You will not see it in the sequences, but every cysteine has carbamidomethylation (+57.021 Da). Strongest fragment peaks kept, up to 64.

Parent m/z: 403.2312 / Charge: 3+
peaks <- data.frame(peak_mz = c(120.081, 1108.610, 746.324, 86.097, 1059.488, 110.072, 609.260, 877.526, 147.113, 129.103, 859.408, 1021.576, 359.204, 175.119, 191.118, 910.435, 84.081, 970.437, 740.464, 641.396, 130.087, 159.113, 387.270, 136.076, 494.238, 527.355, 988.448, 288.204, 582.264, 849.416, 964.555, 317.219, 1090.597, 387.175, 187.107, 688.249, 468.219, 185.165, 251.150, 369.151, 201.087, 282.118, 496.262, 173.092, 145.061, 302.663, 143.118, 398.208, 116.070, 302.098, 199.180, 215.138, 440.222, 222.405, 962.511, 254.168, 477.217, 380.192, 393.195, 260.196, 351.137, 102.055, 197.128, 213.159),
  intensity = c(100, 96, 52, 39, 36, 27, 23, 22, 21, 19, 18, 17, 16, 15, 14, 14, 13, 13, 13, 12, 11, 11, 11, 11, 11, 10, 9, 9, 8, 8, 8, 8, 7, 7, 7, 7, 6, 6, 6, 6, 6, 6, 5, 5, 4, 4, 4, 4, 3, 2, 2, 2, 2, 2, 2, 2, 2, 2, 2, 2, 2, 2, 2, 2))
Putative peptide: VSGSHVNPLGIK
Reliability: 99%
PTMs: none; Molecular formula: C53H90N16O16; Calculated mass: 1206.6721 Da; Precursor mass error: -0.2 ppm; Explained intensity: 44%; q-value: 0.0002; Residues the ladder does not order: P8-L9
Explained peaks: 147.113 [y1]; 260.196 [y2]; 317.219 [y3]; 159.113 [y3(2+)]; 527.355 [y5]; 641.396 [y6]; 740.464 [y7]; 877.526 [y8]; 964.555 [y9]; 1021.576 [y10]; 1108.610 [y11]; 187.107 [b2]; 468.219 [b5]; 129.103 [y1-H2O]; 130.087 [y1-NH3]; 1090.597 [y11-H2O]; 440.222 [a5]; 282.118 [GSH internal]; 369.151 [SGSH internal]; 84.081 [Imm-K-NH3]; 86.097 [Imm-L/I]; 110.072 [Imm-H]

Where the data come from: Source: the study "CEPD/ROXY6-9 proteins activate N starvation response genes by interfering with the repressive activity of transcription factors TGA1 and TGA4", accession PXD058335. Species of origin: Arabidopsis thaliana. The proteins had been digested by trypsin. Mass spectrometer used: Q Exactive HF. Peaks come from MaxQuant's processed lists, in which most multiply charged fragments are given as 1+.